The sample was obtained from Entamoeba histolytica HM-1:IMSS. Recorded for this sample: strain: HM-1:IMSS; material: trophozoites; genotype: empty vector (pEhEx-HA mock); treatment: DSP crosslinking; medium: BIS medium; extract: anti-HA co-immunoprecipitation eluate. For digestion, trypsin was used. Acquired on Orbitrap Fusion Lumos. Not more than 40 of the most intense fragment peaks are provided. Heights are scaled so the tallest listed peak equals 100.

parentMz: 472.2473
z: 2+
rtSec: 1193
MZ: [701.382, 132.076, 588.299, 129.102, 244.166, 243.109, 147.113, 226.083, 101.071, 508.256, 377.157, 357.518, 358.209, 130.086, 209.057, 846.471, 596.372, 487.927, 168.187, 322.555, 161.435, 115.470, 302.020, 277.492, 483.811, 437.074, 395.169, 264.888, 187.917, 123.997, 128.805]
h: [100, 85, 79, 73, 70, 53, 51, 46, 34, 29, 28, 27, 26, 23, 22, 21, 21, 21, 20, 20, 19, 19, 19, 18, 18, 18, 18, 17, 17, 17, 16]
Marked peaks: y(6) (701.382), y(5) (588.299), y(1)-H2O (129.102), y(2) (244.166), b(2) (243.109), y(1) (147.113), b(2)-NH3 (226.083), imm(Q) (101.071), y(3) (358.209), y(1)-NH3 (130.086)
Interpretation: NQITENPK (near certain)
PTMs: none; Calculated monoisotopic mass: 942.4771 Da; Precursor error: +3.2 ppm; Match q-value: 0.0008; Organism: Entamoeba histolytica; Observed mass: 942.480 Da; Residues the ladder does not order: N1-Q2, T4-E5